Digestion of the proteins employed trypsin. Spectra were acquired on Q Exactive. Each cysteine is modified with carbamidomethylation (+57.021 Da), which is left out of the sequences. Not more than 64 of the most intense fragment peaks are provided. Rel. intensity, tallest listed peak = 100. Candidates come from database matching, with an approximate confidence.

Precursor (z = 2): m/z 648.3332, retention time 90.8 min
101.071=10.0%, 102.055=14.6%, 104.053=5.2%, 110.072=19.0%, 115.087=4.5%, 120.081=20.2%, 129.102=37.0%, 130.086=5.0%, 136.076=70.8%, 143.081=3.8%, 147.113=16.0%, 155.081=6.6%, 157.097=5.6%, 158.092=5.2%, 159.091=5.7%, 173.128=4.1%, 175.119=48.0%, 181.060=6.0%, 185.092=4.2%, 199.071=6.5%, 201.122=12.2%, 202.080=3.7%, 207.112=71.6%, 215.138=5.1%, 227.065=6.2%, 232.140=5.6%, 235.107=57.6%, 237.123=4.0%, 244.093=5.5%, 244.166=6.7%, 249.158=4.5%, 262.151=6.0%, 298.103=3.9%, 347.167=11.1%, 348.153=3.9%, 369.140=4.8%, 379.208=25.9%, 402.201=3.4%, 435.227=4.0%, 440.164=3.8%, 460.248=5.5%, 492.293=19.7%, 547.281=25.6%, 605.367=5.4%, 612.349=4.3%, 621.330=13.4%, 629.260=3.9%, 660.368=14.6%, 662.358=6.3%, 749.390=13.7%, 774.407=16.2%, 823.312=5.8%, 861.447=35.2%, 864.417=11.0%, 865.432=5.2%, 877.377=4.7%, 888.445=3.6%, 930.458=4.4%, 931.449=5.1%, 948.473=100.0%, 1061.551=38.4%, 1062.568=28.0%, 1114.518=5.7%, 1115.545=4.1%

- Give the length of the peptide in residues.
  The peptide is 12 residues long.

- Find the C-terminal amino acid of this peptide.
  Arginine, written R.

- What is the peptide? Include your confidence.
  AYISSNLSLGDR (0.99)

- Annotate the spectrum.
  136.076: Y immonium, 158.092: y1-NH3, 173.128: int(IS-CO), 175.119: y1, 201.122: int(IS), 202.080: int(SN), 207.112: a2, 235.107: b2, 347.167: y3, 402.201: int(ISSN), 435.227: b4, 460.248: y4, 547.281: y5, 660.368: y6, 749.390: b7, 774.407: y7, 861.447: y8, 930.458: y9-H2O, 931.449: y9-NH3, 948.473: y9, 1061.551: y10